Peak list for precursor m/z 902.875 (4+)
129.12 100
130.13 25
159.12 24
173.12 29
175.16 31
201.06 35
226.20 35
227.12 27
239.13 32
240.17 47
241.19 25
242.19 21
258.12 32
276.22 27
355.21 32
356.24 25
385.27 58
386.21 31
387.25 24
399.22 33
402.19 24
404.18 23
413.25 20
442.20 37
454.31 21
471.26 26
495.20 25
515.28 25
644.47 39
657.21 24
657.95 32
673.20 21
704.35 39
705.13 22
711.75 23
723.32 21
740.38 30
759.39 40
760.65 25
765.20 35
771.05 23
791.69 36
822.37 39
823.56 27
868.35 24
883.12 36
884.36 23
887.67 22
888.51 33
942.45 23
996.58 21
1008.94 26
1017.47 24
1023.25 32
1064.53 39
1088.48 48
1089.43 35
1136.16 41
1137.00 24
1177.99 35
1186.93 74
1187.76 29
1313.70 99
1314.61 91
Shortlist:
#1 QKS(ph)DAEEDGVTGS(ph)QDEEDSKPKAEEDEILNR	45%
#2 QKSDAEEDGVT(ph)GS(ph)QDEEDSKPKAEEDEILNR	35%
#3 QKS(ph)DAEEDGVT(ph)GSQDEEDSKPKAEEDEILNR	10%
Precursor neutral mass: 3607.471 Da
Annotated peaks under the best match:
mz,ion
129.12,b2^2
175.16,y1
239.13,b2-18
240.17,b2-17
402.19,y3
515.28,y4
644.47,y5
673.20,y17^3
759.39,y6
868.35,b7
888.51,y7
942.45,b9-98 or y16-18^2
1008.94,y17^2
1017.47,y8
1088.48,y9
1089.43,y9 13C
1136.16,y20-98^2
1313.70,y11
1314.61,y11 13C

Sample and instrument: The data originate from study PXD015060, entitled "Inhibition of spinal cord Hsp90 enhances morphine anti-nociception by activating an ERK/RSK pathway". Taxon: Mus musculus. The sample: material: spinal cord lysate; extract: SDS-PAGE gel slice, in-gel trypsin digest. Spectra from Orbitrap Fusion Lumos. Fragment tolerance: 0.5 m/z.